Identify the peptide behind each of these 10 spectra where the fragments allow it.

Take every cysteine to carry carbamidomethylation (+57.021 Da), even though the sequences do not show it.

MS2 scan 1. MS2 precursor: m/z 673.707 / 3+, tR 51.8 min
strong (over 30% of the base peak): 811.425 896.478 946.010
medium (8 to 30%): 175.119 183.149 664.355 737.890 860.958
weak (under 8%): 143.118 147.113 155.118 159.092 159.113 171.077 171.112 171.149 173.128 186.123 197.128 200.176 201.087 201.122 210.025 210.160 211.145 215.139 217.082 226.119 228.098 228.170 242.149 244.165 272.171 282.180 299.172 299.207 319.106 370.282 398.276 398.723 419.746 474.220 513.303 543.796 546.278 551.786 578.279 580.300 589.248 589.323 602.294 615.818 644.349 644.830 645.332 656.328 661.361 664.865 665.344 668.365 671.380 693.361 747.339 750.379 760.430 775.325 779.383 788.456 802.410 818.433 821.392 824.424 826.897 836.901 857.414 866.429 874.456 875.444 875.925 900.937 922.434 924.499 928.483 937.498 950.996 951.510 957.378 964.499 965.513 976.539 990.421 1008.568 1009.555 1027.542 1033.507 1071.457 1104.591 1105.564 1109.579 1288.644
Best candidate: KVAVFFSNTPTRASPQLR [secure]
Calculated monoisotopic mass: 2018.1061 Da | Bond coverage: 8 of 17 | Species: Homo sapiens | Order not shown by the fragments: S7-R12, A13-L17
Labelled peaks: y1 (175.119), y6 (671.380), y12++ (664.355), y13++ (737.890), y14++ (811.425), y15++ (860.958), y16++ (896.478), y17++ (946.010), b2 (228.170), b3 (299.207), b4 (398.276), y17-NH3++ (937.498), b2-H2O (210.160), b2-NH3 (211.145), b3-NH3 (282.180), a2 (200.176), a4 (370.282), internal VA-CO (143.118), internal VA (171.112), internal PQ (226.119), internal QL (242.149)

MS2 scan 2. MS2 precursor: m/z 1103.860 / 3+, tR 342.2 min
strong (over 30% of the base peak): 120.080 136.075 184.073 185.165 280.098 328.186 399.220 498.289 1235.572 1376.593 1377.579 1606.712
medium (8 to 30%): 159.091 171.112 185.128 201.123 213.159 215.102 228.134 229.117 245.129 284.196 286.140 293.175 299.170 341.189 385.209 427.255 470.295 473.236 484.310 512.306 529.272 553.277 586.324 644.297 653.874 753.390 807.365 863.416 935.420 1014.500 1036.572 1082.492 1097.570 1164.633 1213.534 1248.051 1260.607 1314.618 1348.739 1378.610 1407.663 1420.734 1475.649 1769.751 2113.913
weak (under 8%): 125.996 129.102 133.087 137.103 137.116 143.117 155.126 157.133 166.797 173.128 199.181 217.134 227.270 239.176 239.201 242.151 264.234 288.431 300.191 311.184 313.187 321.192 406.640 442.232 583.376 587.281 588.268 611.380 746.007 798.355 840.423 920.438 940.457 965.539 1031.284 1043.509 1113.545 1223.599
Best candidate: VDIVAINDPFIDLNYMVYMFQYDSTHGK isolated at M+1 [uncertain] or VDIVAINDPFIDLN[+0.9840]YMVYMFQYDSTHGK [uncertain]
Species: Homo sapiens
Labelled peaks for the first candidate: y3 (341.189), y4 (442.232), y5 (529.272), y6 (644.297), y7 (807.365), y8 (935.420), y9 (1082.492), y10 (1213.534), y11 (1376.593), y12 (1475.649), y13 (1606.712), y14 (1769.751), b2 (215.102), b3 (328.186), b4 (427.255), b5 (498.289), b6 (611.380), y1-H2O (129.102), a3 (300.191), a5 (470.295), a6 (583.376), internal IVA (284.196), internal AIN (299.170), internal DIVA (399.220), internal DPFI (473.236), internal PFIDL (586.324), imm(F) (120.080), imm(Y) (136.075)

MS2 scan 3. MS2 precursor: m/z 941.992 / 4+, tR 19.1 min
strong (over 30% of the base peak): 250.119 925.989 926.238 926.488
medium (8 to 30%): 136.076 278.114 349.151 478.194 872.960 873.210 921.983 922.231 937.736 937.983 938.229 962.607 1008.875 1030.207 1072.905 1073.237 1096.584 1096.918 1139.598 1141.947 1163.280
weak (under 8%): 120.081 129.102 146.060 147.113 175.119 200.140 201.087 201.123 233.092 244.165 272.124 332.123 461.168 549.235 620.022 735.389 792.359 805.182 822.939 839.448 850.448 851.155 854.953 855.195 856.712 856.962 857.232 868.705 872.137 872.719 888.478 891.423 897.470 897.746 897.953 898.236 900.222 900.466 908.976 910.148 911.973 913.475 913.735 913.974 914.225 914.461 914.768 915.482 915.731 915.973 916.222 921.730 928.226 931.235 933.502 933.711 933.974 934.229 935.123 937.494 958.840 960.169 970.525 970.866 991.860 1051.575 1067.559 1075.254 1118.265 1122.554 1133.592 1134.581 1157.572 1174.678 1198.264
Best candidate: NYAEAKDVFLGM[+15.9949]FLYEYARRHPDYSVVLLLR [probable]
Calculated monoisotopic mass: 3763.9185 Da | Bond coverage: 13 of 30 | Species: Homo sapiens | Order not shown by the fragments: F9-L10, G11-E16, Y17-H21, P22-D23, Y24-L30
Labelled peaks: y1 (175.119), y8 (962.607), y10 (1174.678), y15+++ (620.022), y21+++ (872.137), y23+++ (958.840), y24+++ (991.860), y25+++ (1030.207), y26+++ (1072.905), y27+++ (1096.584), y28+++ (1139.598), y28++++ (854.953), y29+++ (1163.280), y30++++ (913.475), b2 (278.114), b3 (349.151), b4 (478.194), b5 (549.235), b7 (792.359), b8 (891.423), b23+++ (935.123), b3-NH3 (332.123), b4-NH3 (461.168), a2 (250.119), precursor-CH4SO++++ (925.989), precursor-H2O++++ (937.494), precursor-NH3++++ (937.736), internal AEA (272.124), imm(F) (120.081), imm(Y) (136.076), precursor-CH4SO++++ isotope (926.238), precursor-CH4SO++++ 2nd isotope (926.488), precursor-NH3++++ isotope (937.983), precursor-NH3++++ 2nd isotope (938.229), y26+++ isotope (1073.237), y27+++ isotope (1096.918)

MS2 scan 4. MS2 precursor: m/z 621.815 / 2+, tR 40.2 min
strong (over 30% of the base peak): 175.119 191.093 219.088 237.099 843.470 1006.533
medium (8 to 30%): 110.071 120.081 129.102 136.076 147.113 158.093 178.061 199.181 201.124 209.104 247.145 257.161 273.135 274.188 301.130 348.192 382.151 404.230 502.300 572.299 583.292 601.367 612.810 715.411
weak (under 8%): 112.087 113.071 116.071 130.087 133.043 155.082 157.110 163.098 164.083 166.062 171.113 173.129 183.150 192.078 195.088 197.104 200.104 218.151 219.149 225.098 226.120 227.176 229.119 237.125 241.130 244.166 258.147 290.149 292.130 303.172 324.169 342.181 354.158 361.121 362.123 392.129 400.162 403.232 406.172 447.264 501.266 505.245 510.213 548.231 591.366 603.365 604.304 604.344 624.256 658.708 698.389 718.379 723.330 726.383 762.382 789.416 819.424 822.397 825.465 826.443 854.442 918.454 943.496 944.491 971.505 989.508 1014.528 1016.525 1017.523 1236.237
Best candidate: [+42.0106]-GHYQNVVEVR [secure]
Calculated monoisotopic mass: 1241.6153 Da | Bond coverage: 9 of 9 | Species: Homo sapiens | Order not shown by the fragments: none
Labelled peaks: y1 (175.119), y2 (274.188), y3 (403.232), y4 (502.300), y5 (601.367), y6 (715.411), y7 (843.470), y8 (1006.533), y9++ (572.299), b2 (237.099), b3 (400.162), y1-H2O (157.110), y1-NH3 (158.093), y2-NH3 (257.161), y6-NH3 (698.389), y7-H2O (825.465), y7-NH3 (826.443), y8-NH3 (989.508), b2-H2O (219.088), b3-H2O (382.151), b4-H2O (510.213), b5-H2O (624.256), b7-H2O (822.397), a2 (209.104), precursor-H2O++ (612.810), internal VE-CO (201.124), internal VE (229.119), internal HY-CO (273.135), internal YQ (292.130), internal HY (301.130), internal YQN (406.172), internal YQNV (505.245), imm(H) (110.071), imm(R-NH3) (112.087), imm(Y) (136.076)

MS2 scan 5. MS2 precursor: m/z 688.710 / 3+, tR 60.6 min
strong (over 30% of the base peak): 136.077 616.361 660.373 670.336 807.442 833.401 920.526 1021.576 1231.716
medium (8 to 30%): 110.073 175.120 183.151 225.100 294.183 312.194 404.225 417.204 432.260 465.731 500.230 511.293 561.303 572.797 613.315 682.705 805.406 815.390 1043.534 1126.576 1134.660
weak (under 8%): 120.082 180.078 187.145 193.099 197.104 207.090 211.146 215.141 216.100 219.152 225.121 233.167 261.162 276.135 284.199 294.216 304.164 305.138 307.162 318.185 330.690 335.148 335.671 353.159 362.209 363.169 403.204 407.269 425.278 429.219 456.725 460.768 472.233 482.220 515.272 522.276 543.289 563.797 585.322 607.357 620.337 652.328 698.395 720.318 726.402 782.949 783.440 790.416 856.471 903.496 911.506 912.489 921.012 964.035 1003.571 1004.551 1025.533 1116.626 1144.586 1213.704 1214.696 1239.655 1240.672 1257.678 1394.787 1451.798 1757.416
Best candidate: HSQFIGYPITLFVEKER [probable]
Calculated monoisotopic mass: 2063.0840 Da | Bond coverage: 16 of 16 | Order not shown by the fragments: none
Labelled peaks: y1 (175.120), y2 (304.164), y3 (432.260), y4 (561.303), y5 (660.373), y5++ (330.690), y6 (807.442), y6++ (404.225), y7 (920.526), y7++ (460.768), y8 (1021.576), y8++ (511.293), y9 (1134.660), y10 (1231.716), y10++ (616.361), y11 (1394.787), y12 (1451.798), y12++ (726.402), y13++ (782.949), y16++ (964.035), b2 (225.100), b3 (353.159), b4 (500.230), b5 (613.315), b5++ (307.162), b6 (670.336), b6++ (335.671), b7 (833.401), b7++ (417.204), b8++ (465.731), b9 (1043.534), b9++ (522.276), b10 (1144.586), b10++ (572.797), b11 (1257.678), y4-H2O (543.289), y6-NH3 (790.416), y7-NH3 (903.496), y8-H2O (1003.571), y8-NH3 (1004.551), y10-H2O (1213.704), y10-NH3 (1214.696), y10-H2O++ (607.357), y15-H2O++ (911.506), b2-H2O (207.090), b3-H2O (335.148), b4-H2O (482.220), b6-H2O (652.328), b7-H2O (815.390), b8-H2O++ (456.725), b9-H2O (1025.533), b10-H2O (1126.576), b10-H2O++ (563.797), b11-H2O (1239.655), b11-H2O++ (620.337), a2 (197.104), a4 (472.233), a5 (585.322), a7 (805.406), precursor-H2O+++ (682.705), internal PI-CO (183.151), internal IT-CO (187.145), internal PI (211.146), internal IT (215.141), internal SQ (216.100), internal FI-CO (233.167), internal FI (261.162), internal QF (276.135), internal PIT-H2O (294.183), internal PIT (312.194), internal FIG (318.185), internal TLF (362.209), internal SQF (363.169), internal PITL (425.278), imm(H) (110.073), imm(F) (120.082), imm(Y) (136.077)

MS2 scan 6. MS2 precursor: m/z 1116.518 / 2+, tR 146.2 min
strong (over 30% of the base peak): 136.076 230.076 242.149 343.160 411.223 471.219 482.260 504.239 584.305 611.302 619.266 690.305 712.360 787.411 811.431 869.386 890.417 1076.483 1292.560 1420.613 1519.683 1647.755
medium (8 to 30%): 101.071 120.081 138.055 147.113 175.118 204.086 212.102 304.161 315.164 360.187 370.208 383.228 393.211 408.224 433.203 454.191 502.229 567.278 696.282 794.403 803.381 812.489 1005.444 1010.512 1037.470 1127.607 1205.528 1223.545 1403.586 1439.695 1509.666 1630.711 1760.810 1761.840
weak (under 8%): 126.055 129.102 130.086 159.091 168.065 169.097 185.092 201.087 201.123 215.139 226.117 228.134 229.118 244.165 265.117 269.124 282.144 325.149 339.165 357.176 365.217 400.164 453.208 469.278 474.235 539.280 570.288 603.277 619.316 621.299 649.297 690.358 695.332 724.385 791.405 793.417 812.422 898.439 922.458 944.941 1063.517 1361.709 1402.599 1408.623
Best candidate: NDLQLQVQSEADSLADAEER isolated at M+1 [probable]
Calculated monoisotopic mass: 2230.0349 Da | Bond coverage: 18 of 19 | Species: Homo sapiens | Order not shown by the fragments: N1-D2
Labelled peaks: y1 (175.118), y2 (304.161), y3 (433.203), y4 (504.239), y5 (619.266), y6 (690.305), y7 (803.381), y8 (890.417), y9 (1005.444), y10 (1076.483), y11 (1205.528), y12 (1292.560), y13 (1420.613), y14 (1519.683), y15 (1647.755), y16 (1760.810), y17++ (944.941), b2 (230.076), b3 (343.160), b4 (471.219), b5 (584.305), b6 (712.360), b7 (811.431), y13-H2O (1402.599), y13-NH3 (1403.586), y15-NH3 (1630.711), b3-H2O (325.149), b4-H2O (453.208), b4-NH3 (454.191), b5-NH3 (567.278), b6-NH3 (695.332), b7-H2O (793.417), b7-NH3 (794.403), b8-NH3 (922.458), a3 (315.164), internal EA (201.087), internal SL (201.123), internal QV (228.134), internal DL (229.118), internal LQ (242.149), internal DLQ (357.176), internal QLQ (370.208), internal QLQV (469.278), imm(Q) (101.071)

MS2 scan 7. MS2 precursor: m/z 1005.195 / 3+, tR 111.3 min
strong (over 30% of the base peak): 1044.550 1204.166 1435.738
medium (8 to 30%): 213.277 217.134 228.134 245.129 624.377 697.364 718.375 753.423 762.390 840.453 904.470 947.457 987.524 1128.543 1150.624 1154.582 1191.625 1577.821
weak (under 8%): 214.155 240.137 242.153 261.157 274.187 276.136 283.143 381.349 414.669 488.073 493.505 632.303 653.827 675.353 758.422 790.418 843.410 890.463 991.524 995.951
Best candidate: QLDSYKNGFLNLALPFFGFSEPLAAPR isolated at M+1 [probable]
Calculated monoisotopic mass: 3011.5545 Da | Bond coverage: 9 of 26 | Species: Homo sapiens | Order not shown by the fragments: Q1-L2, D3-L12, A13-L14, P15-F16, P22-R27
Labelled peaks: y6 (624.377), y7 (753.423), y8 (840.453), y9 (987.524), y10 (1044.550), y11 (1191.625), y13 (1435.738), y13++ (718.375), b2 (242.153), b12++ (697.364), b14 (1577.821), b11-NH3++ (632.303), a2 (214.155), internal PF-CO (217.134), internal LN (228.134), internal PF (245.129)

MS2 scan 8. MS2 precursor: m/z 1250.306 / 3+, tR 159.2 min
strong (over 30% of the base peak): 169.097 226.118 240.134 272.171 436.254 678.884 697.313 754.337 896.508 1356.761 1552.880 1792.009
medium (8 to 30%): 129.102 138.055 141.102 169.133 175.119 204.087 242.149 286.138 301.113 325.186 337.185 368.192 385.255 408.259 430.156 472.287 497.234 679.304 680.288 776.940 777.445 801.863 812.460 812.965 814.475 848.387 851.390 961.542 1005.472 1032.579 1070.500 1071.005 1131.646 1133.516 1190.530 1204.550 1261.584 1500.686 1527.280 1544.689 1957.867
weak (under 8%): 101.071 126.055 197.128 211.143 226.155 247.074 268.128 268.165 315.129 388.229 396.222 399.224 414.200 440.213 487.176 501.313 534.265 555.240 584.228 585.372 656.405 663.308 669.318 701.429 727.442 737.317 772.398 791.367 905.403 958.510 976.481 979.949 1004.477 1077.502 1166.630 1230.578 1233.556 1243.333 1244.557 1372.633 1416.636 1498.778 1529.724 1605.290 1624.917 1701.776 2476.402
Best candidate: DGQEGPIGPPGPQGEQGVEGAPAAPVPQVAFSAALSLPR [secure]
Calculated monoisotopic mass: 3747.8857 Da | Bond coverage: 26 of 38 | Species: Homo sapiens | Order not shown by the fragments: D1-Q3, P10-G11, P12-Q13, G14-E15, G17-A21, P22-A23, P25-V26, P27-Q28
Labelled peaks: y1 (175.119), y2 (272.171), y3 (385.255), y4 (472.287), y5 (585.372), y6 (656.405), y7 (727.442), y8 (814.475), y9 (961.542), y10 (1032.579), y11 (1131.646), y13 (1356.761), y13++ (678.884), y15 (1552.880), y15++ (776.940), y16++ (812.460), y18 (1792.009), y18++ (896.508), b3 (301.113), b4 (430.156), b5 (487.176), b6 (584.228), b7 (697.313), b8 (754.337), b9 (851.390), b11 (1005.472), b13 (1230.578), b15 (1416.636), b16 (1544.689), b21 (1957.867), y8-NH3++ (399.224), b7-H2O (679.304), b7-NH3 (680.288), b8-NH3 (737.317), a7 (669.318), internal AP-CO (141.102), internal AP (169.097), internal PV-CO (169.133), internal PV (197.128), internal PI (211.143), internal PQ (226.118), internal APA (240.134), internal GVE-H2O (268.128), internal GPI (268.165), internal GVE (286.138), internal GQE (315.129), internal VPQ (325.186), internal PAAP (337.185), internal PQVA (396.222), internal EQGV (414.200), internal PAAPV (436.254), internal PPGPQG (534.265), imm(Q) (101.071), y15++ isotope (777.445), y16++ isotope (812.965)

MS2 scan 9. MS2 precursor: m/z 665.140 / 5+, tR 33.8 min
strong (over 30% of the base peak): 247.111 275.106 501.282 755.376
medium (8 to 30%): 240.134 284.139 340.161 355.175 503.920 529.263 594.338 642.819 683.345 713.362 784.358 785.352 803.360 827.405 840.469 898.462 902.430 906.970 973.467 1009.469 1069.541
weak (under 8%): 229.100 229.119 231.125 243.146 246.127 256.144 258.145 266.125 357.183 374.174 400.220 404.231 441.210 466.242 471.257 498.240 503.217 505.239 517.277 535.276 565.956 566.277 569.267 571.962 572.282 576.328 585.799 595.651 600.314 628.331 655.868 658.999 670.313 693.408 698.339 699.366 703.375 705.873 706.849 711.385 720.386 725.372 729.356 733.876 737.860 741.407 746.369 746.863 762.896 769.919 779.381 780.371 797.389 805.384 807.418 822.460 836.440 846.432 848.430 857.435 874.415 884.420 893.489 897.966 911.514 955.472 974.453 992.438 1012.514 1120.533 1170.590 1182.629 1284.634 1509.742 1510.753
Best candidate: CLVEKGDVAFVKHQ[+0.9840]TVPQNTGGKNPDPWAK [probable]
Calculated monoisotopic mass: 3320.6612 Da | Bond coverage: 11 of 29 | Species: Homo sapiens | Order not shown by the fragments: C1-T15, G22-K23, P25-D26, W28-K30
Labelled peaks: y3 (404.231), y4 (501.282), y6 (713.362), y6++ (357.183), y7 (827.405), y9 (1012.514), y10 (1069.541), y10++ (535.276), y11 (1170.590), y11++ (585.799), y12 (1284.634), y12++ (642.819), y13++ (706.849), y14 (1509.742), y14++ (755.376), y14+++ (503.920), b15++ (857.435), b15+++ (571.962), b16++ (906.970), y13-NH3++ (698.339), y14-H2O++ (746.369), y14-NH3++ (746.863), y16-H2O++ (846.432), b7-NH3 (785.352), b8-NH3 (884.420), b13-NH3++ (733.876), b15-H2O++ (848.430), b16-H2O++ (897.966), b16-NH3++ (898.462), a2 (246.127), internal VE (229.119), internal EK-H2O (240.134), internal KN (243.146), internal PW-CO (256.144), internal EK (258.145), internal PW (284.139), internal PQN (340.161), internal PWA (355.175), internal KGDV (400.220), internal PQNT (441.210), y14 isotope (1510.753)

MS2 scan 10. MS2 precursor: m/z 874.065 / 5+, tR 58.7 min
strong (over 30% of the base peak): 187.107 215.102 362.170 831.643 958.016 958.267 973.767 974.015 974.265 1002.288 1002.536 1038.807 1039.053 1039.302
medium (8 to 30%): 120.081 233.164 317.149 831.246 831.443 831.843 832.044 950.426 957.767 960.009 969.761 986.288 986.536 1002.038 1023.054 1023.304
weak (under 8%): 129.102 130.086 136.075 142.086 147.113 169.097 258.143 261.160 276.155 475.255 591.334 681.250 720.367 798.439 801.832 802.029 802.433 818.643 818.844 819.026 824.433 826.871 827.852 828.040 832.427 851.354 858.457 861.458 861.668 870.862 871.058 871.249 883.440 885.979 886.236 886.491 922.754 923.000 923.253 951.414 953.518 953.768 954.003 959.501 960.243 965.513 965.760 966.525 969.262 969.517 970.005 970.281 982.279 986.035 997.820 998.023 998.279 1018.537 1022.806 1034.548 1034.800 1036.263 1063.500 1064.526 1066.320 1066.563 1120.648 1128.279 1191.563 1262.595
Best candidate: DVFLGM[+15.9949]FLYEYARRHPDYSVVLLLRLAKTYETTLEK [probable]
Calculated monoisotopic mass: 4365.2872 Da | Bond coverage: 9 of 35 | Species: Homo sapiens | Order not shown by the fragments: D1-V2, G5-D17, Y18-K28, Y30-E31, T32-L34
Labelled peaks: y1 (147.113), y2 (276.155), y5 (591.334), y7 (883.440), y19++ (1120.648), y33^5 (801.832), y34^5 (831.246), b2 (215.102), b3 (362.170), b4 (475.255), b28+++ (1128.279), y1-H2O (129.102), y1-NH3 (130.086), y2-H2O (258.143), a2 (187.107), imm(F) (120.081), imm(Y) (136.075), y33^5 isotope (802.029), y34^5 isotope (831.443), y34^5 2nd isotope (831.643), y34^5 3rd isotope (831.843)

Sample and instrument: The material is from Homo sapiens. Proteins were subjected to digestion with trypsin. Fragment ions were generated by HCD.